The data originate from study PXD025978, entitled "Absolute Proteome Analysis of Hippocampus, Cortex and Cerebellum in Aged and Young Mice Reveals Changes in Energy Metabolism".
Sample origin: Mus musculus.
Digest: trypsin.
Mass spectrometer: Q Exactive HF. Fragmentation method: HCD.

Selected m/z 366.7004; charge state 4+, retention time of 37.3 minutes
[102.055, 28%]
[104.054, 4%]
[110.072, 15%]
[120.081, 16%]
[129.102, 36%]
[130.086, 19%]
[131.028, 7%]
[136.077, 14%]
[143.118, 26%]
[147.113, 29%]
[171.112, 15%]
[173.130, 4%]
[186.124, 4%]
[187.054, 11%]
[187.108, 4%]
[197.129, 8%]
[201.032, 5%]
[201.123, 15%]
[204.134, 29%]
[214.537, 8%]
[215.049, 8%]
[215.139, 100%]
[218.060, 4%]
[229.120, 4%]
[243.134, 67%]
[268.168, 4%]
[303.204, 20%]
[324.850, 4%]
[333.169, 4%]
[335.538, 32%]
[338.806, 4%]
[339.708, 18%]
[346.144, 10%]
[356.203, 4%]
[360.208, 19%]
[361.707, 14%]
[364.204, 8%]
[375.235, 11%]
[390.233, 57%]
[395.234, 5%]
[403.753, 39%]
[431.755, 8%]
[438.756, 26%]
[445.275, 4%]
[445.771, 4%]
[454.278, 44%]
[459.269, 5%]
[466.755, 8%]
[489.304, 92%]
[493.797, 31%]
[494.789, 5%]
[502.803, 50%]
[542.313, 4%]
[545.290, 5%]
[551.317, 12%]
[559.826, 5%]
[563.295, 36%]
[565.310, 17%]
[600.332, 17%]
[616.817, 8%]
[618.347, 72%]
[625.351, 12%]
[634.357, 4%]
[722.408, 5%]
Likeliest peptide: LECNPTARIYRK (high)
Modifications: none
Theoretical neutral mass: 1462.7715 Da
Intensity explained: 44%
Source protein: Rap1 GTPase-activating protein 1 (Rap1gap, A2ALS5)
Protein's organism: Mus musculus
Precursor neutral mass: 1462.772 Da
Order taken from the database: L1-E2, A7-R11
Identified fragments: 102.055 = immonium E; 129.102 = y1-H2O; 130.086 = y1-NH3; 136.077 = immonium Y; 147.113 = y1; 215.139 = a2; 243.134 = b2; 335.538 = y8^3+; 346.144 = b3; 395.234 = y6-NH3^2+; 403.753 = y6^2+; 445.275 = y7-H2O^2+; 454.278 = y7^2+; 493.797 = y8-H2O^2+; 502.803 = y8^2+; 551.317 = y9-NH3^2+; 559.826 = y9^2+